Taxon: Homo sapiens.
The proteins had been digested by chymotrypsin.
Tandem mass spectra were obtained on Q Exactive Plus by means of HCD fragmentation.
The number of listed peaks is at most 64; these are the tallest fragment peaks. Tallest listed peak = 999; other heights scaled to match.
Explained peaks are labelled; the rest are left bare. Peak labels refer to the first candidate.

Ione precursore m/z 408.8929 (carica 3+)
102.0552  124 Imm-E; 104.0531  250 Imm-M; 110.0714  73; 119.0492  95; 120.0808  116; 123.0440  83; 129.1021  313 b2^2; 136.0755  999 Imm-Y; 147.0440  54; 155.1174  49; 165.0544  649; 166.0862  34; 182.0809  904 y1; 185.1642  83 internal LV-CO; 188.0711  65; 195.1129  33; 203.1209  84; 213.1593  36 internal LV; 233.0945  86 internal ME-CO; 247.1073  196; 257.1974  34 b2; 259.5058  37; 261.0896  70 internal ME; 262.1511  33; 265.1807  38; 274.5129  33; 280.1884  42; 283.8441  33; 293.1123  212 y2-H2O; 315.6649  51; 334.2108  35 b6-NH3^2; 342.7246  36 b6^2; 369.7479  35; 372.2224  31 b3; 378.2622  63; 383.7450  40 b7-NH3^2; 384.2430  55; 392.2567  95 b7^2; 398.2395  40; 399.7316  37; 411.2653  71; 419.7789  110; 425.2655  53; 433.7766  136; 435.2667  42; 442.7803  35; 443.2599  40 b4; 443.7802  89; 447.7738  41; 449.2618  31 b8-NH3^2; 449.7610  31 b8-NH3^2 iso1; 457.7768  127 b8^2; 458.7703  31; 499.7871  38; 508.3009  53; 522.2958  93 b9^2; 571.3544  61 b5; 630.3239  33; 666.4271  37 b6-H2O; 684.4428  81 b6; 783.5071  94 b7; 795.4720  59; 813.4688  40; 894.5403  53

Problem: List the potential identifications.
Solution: KKDAKLVMEY - very high

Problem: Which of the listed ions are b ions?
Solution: b2, b3, b4, b5, b6, b7, b8 and b9.

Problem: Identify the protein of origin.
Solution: Glycine--tRNA ligase (GARS1, P41250), residues 509 to 518.

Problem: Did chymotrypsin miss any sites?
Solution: 1; cleavage was missed after L6.

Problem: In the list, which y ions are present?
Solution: y1.